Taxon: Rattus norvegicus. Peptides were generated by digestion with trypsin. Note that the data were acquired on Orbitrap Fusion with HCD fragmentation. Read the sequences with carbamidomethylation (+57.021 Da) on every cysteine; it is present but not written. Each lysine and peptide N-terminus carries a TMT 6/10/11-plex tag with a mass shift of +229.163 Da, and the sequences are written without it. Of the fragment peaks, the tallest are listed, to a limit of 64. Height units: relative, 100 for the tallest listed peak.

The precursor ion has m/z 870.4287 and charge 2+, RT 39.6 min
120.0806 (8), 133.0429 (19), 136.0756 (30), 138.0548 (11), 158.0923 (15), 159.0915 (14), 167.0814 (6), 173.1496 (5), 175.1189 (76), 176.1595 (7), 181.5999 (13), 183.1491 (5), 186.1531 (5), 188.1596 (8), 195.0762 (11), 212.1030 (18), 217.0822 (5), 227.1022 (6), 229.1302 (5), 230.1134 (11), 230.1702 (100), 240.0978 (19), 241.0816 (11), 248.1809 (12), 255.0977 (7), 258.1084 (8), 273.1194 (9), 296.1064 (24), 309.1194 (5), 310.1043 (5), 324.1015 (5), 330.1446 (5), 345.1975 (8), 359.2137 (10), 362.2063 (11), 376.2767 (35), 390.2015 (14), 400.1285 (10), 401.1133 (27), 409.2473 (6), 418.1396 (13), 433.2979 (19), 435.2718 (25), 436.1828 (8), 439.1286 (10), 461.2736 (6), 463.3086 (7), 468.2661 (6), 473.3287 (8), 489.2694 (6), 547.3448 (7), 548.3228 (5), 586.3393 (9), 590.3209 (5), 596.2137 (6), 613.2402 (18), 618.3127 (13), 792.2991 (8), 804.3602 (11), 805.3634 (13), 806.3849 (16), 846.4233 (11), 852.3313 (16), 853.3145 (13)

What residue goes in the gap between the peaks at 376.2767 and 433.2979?
Observed difference: 57.0212. Matching residue: glycine (G). Residue mass: 57.0215.

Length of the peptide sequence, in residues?
It contains 10 residues.

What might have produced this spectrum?
#1 CVELDCWDGK 0.99

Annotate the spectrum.
133.0429 immonium C(cam) | 159.0915 immonium W | 230.1702 cleaved tag | 362.2063 a1 | 376.2767 y1 | 390.2015 b1 | 433.2979 y2 | 461.2736 a2 | 489.2694 b2 | 548.3228 y3 | 590.3209 a3 | 618.3127 b3 | 846.4233 b5